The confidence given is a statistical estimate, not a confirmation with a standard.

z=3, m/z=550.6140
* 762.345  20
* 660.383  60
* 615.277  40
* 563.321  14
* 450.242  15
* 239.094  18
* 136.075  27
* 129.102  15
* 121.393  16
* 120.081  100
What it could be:
1. RVDDEFLDPLQFR: 90%
Elemental formula: C74H112N20O23
Monoisotopic mass: 1648.8209 Da
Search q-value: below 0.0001
Neutral mass: 1648.820 Da
Peak annotations: 450.242 [y3 +QFR] | 563.321 [y4 +L] | 660.383 [y5 +P] | 615.277 [b5] | 762.345 [b6 +F] | 120.081 [b2-NH3²⁺]

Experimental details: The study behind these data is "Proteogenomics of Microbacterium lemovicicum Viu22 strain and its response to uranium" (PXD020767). The sample was taken from Microbacterium sp. LEw-1055. Sample details: strain: Viu22. Peptides were produced with trypsin as the protease. What were the spectra measured on? Q Exactive HF.